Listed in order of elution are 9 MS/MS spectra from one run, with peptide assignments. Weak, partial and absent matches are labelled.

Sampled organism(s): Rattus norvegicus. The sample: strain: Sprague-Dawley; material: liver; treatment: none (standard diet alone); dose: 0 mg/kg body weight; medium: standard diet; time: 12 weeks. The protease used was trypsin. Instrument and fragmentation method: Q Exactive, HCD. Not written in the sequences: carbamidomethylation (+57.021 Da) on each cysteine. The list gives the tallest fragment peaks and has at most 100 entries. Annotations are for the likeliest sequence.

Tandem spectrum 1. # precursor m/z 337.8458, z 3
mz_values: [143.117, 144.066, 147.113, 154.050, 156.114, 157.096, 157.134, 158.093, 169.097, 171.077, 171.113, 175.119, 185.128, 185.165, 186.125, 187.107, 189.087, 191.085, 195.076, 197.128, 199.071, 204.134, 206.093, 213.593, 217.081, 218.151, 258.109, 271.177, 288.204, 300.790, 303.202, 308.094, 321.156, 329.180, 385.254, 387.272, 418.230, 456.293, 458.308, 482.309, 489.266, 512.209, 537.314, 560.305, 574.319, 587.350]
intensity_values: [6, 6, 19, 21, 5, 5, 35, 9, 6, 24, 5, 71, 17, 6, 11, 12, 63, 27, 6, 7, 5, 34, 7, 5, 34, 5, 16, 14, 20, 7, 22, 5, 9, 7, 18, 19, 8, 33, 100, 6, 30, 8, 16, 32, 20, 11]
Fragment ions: none made
Best hit: not identified
Precursor neutral mass: 1010.516 Da

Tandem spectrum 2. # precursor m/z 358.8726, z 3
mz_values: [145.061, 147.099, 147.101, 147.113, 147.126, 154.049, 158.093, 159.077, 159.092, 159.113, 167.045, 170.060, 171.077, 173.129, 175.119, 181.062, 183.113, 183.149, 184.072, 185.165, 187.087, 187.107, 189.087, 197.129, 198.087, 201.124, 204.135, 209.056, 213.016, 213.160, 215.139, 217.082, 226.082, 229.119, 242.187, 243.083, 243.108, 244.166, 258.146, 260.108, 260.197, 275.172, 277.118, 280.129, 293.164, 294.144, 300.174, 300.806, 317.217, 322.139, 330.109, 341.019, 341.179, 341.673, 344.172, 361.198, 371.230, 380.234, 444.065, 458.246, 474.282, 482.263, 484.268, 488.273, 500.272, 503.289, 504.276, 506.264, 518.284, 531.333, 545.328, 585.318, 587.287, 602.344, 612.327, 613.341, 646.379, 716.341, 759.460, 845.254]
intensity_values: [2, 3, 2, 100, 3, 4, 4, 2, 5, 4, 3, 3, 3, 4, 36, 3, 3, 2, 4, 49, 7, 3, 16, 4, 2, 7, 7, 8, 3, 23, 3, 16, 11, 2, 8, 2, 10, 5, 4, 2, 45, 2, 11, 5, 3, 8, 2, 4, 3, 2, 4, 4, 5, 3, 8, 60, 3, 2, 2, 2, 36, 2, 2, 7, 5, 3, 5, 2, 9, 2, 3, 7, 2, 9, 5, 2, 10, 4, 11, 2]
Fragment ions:
147.113 y1 +K
260.197 y2 +L
518.284 y4 +EE
646.379 y5 +K
759.460 y6 +L
380.234 y6 2+
488.273 y8 2+ +SE
187.107 b2 +VS
242.187 y2-H2O
371.230 y3-H2O
500.272 y4-H2O
159.113 a2
Best hit: VSELKEELK
Confidence: 95%
Mods: none; Calculated mass: 1073.5968 Da; Mass error: -0.8 ppm; Matched intensity: 30%; Organism: Rattus norvegicus; Precursor neutral mass: 1073.596 Da

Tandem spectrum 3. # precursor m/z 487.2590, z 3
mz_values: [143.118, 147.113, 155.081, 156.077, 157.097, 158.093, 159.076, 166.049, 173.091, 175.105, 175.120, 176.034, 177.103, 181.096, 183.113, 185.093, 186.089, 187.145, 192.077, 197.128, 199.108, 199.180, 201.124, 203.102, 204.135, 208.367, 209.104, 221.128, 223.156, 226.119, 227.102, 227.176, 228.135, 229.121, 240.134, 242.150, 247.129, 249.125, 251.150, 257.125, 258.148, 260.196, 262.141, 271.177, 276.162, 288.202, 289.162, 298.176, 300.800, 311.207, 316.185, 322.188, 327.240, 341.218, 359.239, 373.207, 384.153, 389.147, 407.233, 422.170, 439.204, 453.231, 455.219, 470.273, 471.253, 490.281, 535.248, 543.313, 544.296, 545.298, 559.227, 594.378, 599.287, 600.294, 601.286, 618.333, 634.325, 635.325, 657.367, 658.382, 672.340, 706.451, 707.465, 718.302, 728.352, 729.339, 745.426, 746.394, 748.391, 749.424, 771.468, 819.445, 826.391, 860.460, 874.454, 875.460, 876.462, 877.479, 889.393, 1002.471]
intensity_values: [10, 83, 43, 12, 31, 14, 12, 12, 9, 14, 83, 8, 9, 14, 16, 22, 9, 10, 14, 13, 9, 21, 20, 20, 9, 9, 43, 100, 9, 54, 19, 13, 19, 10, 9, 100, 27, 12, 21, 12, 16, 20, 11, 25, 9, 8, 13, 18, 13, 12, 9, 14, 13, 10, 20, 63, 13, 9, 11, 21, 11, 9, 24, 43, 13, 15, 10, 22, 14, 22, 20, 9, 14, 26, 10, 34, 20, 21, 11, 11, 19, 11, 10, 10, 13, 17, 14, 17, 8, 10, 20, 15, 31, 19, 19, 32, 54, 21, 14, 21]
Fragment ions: none made
Best hit: unidentified
Precursor neutral mass: 1458.755 Da

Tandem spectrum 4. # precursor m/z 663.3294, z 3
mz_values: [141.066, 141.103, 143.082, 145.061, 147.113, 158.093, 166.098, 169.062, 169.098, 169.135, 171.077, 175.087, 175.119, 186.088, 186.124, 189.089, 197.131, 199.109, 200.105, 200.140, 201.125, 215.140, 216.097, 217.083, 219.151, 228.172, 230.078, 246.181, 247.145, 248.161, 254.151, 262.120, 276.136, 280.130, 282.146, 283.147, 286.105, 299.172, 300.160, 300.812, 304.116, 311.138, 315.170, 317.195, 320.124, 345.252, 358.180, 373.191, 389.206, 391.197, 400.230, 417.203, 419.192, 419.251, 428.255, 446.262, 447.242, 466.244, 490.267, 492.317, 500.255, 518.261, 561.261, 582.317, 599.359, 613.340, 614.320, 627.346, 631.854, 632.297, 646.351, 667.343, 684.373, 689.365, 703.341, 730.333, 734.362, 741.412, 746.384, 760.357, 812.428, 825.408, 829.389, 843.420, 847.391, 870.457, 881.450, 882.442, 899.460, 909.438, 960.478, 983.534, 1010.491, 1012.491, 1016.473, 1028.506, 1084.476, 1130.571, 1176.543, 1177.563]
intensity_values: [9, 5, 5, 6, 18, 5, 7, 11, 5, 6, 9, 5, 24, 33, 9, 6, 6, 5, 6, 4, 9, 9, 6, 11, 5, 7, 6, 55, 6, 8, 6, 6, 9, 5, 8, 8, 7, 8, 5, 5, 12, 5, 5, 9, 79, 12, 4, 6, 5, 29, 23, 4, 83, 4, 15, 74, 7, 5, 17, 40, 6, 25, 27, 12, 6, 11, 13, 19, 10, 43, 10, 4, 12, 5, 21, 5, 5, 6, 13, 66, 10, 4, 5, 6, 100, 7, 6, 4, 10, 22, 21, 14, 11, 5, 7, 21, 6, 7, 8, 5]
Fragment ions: none made
Best hit: not identified
Precursor neutral mass: 1986.966 Da

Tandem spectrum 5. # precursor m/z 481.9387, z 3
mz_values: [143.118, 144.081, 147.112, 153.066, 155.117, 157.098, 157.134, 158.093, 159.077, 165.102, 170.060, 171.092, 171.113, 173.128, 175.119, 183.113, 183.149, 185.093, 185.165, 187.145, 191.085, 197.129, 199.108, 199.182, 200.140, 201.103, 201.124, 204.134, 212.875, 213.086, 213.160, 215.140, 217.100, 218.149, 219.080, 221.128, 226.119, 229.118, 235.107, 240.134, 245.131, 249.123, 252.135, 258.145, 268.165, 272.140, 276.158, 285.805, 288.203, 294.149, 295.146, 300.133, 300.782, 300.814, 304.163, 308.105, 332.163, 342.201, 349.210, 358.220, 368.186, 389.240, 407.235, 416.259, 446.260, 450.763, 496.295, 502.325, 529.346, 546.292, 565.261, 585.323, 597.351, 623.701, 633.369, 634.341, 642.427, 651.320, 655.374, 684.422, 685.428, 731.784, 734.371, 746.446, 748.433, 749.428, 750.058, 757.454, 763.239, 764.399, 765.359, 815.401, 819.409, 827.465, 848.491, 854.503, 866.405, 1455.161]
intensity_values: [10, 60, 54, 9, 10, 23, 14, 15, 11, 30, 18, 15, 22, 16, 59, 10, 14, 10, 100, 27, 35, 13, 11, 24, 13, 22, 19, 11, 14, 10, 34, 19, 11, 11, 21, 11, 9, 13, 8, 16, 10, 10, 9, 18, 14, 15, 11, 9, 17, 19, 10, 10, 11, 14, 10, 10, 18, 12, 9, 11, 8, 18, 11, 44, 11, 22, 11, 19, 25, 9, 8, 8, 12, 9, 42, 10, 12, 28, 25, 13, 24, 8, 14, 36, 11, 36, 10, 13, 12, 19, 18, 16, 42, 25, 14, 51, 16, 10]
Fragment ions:
175.119 y1 +R
288.203 y2 +L
416.259 y3 +Q
529.346 y4 +I
642.427 y5 +L
757.454 y6 +D
854.503 y7 +P
158.093 y1-NH3
Best hit: M(ox)NSIKPDLIQLR
Confidence: 90%
Mods: oxidation on M1; Calculated mass: 1442.7915 Da; Mass error: +1.9 ppm; Matched intensity: 13%; Precursor neutral mass: 1442.794 Da
Another precursor seems to contribute: M(ox)AIMLLEK (2+, m/z 482.76): y1 147.112, b2 219.080, b3 332.163, y3 389.240, y4 502.325, y6 746.446

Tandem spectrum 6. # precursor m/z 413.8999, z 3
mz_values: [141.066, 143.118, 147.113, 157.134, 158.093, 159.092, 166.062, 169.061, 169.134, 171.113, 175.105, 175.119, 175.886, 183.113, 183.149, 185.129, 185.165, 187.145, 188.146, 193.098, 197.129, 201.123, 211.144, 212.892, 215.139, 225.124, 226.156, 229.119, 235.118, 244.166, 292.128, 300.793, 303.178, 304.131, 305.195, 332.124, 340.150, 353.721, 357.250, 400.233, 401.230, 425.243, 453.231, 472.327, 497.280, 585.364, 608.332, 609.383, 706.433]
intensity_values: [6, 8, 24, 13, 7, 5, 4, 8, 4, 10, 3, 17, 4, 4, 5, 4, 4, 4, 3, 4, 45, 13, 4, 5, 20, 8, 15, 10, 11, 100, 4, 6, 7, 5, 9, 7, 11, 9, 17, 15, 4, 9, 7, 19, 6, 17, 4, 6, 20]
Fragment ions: none made
Best hit: unidentified
Precursor neutral mass: 1238.678 Da

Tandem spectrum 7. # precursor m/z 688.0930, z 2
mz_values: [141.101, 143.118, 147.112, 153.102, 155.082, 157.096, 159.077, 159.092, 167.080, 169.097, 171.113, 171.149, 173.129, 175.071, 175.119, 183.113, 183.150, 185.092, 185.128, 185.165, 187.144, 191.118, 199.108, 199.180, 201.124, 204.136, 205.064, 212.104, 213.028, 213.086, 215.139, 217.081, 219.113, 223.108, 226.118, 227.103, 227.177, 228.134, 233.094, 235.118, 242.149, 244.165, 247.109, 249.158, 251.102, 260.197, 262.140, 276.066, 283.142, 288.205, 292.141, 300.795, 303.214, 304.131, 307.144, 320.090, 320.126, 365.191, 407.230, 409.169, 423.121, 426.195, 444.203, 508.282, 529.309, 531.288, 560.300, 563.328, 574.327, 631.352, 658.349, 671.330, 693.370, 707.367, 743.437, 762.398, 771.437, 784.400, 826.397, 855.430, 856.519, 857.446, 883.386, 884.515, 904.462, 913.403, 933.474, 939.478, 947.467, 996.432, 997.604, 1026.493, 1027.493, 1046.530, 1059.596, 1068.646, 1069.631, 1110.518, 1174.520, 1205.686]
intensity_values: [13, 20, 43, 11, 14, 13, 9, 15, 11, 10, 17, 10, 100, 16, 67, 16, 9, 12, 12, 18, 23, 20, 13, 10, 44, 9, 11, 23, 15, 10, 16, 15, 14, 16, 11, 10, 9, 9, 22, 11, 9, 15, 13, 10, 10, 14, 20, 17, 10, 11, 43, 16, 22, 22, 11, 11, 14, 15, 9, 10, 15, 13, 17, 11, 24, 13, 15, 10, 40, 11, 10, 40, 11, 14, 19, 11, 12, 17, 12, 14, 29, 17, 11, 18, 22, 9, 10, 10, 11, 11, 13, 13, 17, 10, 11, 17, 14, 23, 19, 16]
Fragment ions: none made
Best hit: unassigned
Precursor neutral mass: 1374.171 Da

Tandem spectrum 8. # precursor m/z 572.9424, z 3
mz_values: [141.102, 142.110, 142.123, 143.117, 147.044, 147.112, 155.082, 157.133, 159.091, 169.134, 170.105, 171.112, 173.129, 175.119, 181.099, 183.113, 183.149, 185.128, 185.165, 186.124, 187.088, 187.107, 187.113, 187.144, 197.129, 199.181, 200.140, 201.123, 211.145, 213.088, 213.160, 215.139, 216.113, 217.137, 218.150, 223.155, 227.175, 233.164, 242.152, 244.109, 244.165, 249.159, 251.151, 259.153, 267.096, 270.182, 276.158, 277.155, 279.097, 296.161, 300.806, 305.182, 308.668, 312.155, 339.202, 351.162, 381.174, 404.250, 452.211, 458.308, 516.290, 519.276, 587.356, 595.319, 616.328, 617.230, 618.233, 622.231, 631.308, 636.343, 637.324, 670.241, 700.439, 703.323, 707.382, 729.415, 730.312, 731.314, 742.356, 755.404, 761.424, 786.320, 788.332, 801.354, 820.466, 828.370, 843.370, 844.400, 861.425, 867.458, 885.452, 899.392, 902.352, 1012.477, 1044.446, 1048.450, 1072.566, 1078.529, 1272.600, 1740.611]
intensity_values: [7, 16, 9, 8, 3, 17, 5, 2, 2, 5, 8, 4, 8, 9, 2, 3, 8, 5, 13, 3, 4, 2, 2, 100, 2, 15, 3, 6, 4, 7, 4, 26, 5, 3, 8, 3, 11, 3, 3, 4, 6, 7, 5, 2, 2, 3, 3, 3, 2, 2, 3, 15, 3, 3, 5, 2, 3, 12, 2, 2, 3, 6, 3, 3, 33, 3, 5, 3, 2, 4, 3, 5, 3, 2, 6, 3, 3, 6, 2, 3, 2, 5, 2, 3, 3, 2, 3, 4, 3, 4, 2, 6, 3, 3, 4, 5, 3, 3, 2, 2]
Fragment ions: none made
Best hit: no reliable match
Precursor neutral mass: 1715.805 Da

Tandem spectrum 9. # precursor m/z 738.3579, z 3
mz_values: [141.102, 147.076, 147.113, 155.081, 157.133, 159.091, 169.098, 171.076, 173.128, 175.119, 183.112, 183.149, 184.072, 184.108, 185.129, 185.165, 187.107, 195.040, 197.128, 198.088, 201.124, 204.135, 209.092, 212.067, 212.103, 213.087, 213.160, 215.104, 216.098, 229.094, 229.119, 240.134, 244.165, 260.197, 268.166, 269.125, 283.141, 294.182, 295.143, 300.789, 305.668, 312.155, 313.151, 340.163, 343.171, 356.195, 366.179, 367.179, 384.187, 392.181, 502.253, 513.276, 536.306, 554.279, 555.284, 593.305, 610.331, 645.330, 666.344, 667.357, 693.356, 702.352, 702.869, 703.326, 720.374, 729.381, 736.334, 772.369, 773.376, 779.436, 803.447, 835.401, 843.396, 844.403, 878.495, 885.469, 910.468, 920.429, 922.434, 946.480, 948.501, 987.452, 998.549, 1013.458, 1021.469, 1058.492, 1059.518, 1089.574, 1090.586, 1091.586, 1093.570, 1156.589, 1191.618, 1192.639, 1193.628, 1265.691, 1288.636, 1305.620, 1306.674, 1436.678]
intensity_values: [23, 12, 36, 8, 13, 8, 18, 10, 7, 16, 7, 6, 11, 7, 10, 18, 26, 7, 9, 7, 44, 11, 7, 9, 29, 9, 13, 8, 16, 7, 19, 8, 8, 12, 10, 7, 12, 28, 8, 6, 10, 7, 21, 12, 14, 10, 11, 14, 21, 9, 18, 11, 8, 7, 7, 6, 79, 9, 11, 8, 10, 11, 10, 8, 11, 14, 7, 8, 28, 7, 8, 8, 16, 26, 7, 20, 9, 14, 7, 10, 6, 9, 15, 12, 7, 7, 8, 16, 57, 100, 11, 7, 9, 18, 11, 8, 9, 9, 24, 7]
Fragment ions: none made
Best hit: not identified
Precursor neutral mass: 2212.052 Da